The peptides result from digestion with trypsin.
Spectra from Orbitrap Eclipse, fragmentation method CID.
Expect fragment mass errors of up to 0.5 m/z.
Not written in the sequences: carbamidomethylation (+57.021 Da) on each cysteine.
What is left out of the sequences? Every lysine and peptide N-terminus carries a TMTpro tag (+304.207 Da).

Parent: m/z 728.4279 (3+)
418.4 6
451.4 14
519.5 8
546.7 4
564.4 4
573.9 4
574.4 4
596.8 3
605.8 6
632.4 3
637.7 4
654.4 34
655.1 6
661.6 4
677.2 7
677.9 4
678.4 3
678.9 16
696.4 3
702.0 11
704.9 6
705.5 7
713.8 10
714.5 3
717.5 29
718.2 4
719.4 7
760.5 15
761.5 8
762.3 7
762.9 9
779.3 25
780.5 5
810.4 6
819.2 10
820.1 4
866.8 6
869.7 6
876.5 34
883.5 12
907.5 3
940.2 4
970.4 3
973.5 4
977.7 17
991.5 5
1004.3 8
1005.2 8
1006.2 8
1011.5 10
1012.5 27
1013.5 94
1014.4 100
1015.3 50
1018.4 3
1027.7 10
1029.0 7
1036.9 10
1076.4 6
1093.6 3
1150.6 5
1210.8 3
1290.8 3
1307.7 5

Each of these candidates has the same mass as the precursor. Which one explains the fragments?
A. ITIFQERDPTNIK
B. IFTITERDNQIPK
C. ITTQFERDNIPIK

Answer: A (ITIFQERDPTNIK).

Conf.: high, 99%
Explained peaks: b(1) 418.4, y(1) 451.4, b(2) 519.5, y(2) 564.4, y(7)^2 574.4, b(3) 632.4, b(8)^2 654.4, y(4) or b(4) 779.3, y(5) 876.5, y(12)^2 883.5, y(6) 991.5, b(6) 1036.9, b(8) 1307.7